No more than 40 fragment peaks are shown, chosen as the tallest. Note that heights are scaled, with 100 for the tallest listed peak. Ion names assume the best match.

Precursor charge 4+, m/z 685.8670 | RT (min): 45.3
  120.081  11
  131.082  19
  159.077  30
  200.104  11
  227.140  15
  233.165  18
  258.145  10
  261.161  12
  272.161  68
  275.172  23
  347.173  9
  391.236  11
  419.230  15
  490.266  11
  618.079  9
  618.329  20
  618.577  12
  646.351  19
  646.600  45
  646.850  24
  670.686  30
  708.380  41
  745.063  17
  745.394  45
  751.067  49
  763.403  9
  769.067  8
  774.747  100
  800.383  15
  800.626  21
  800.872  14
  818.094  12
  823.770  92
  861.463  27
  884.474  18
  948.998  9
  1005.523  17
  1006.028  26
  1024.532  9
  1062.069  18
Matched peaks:
m/z 275.172: y2 +QK
m/z 884.474: y16++
m/z 1005.523: y18++ +NQ
m/z 670.686: y18+++
m/z 1062.069: y19++ +L
m/z 708.380: y19+++
m/z 751.067: y20+++ +Q
m/z 774.747: y21+++ +A
m/z 823.770: y22+++ +F
m/z 618.079: y22++++
m/z 861.463: y23+++ +L
m/z 646.351: y23++++
m/z 159.077: b2 +SA
m/z 272.161: b3 +L
m/z 419.230: b4 +F
m/z 490.266: b5 +A
m/z 618.329: b6 +Q
m/z 258.145: y2-NH3
m/z 131.082: a2
m/z 391.236: a4
m/z 200.104: int. AQ
m/z 233.165: int. LF-CO
m/z 261.161: int. LF
m/z 347.173: int. FAQ
m/z 120.081: immonium F
m/z 646.600: y23++++ isotope
m/z 646.850: y23++++ 2nd isotope
m/z 1006.028: y18++ isotope
Assignment: SALFAQLNQGEAITKGLRHVTDDQK - 90%
Calculated monoisotopic mass: 2739.4304 Da
Backbone bonds with an ion: 8 of 24
Protein's organism: Homo sapiens

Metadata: Species of origin: Homo sapiens. Protease for the digest: trypsin. The experiment used HCD for fragmentation.